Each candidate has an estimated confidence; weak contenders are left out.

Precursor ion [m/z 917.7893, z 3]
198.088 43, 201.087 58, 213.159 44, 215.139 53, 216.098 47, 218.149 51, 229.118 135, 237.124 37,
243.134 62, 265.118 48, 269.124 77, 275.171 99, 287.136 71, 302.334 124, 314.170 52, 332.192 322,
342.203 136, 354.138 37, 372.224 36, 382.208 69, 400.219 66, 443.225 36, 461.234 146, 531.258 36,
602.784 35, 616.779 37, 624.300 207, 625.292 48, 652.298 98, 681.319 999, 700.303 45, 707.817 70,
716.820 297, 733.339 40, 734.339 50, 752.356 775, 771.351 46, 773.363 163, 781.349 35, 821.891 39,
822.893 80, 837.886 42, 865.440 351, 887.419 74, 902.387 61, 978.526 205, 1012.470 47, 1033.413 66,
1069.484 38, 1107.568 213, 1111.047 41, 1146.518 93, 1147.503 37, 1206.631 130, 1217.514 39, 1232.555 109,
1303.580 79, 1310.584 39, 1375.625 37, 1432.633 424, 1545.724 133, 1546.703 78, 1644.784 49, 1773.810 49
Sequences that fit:
- GGTALMMAAAHGYAEIVELLAGYEGGAK	0.99
Modifications: none | Monoisotopic mass: 2750.3408 Da | Precursor error: +1.9 ppm | Explained intensity: 87% | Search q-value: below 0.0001 | Observed mass: 2750.346 Da | Residues the ladder does not order: G1-T3, M7-A8, A9-H11, A27-K28
Ions assigned:
- 198.088: b3-H2O+
- 201.087: AE internal
- 213.159: IV internal
- 215.139: EI-CO internal
- 216.098: b3+
- 218.149: y2+
- 229.118: VE internal
- 243.134: EI internal
- 269.124: b4-H2O+
- 275.171: y3+
- 287.136: b4+
- 314.170: AEI internal
- 332.192: y4+
- 342.203: EIV internal
- 372.224: a5+
- 382.208: b5-H2O+
- 400.219: b5+
- 443.225: y5-H2O+
- 461.234: y5+
- 531.258: b6+
- 616.779: b13++
- 624.300: y6+
- 652.298: b14++
- 681.319: y7+
- 707.817: b15-H2O++
- 716.820: b15++
- 733.339: b8+
- 734.339: y8-H2O+
- 752.356: y8+
- 773.363: b16++
- 822.893: b17++
- 865.440: y9+
- 887.419: b18++
- 978.526: y10+
- 1012.470: b11+
- 1069.484: b12+
- 1107.568: y11+
- 1111.047: y22++
- 1206.631: y12+
- 1232.555: b13+
- 1303.580: b14+
- 1432.633: b15+
- 1545.724: b16+
- 1644.784: b17+
- 1773.810: b18+

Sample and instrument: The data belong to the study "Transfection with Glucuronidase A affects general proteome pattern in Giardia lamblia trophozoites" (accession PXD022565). The sample was obtained from Giardia duodenalis assemblage B. Trophozoite pellets lysed in 8 M urea, reduced, alkylated, acetone precipitated, trypsin digested; 500 ng injected in triplicate on EASY-nLC 1000 C18 60 min gradient, Q Exactive HF, top-15 data-dependent acquisition. Experimental condition: strain: WBC6; material: trophozoites; genotype: wild type (untransfected); medium: modified TYI-S-33. Protease used: trypsin. Measured on Q Exactive HF (HCD).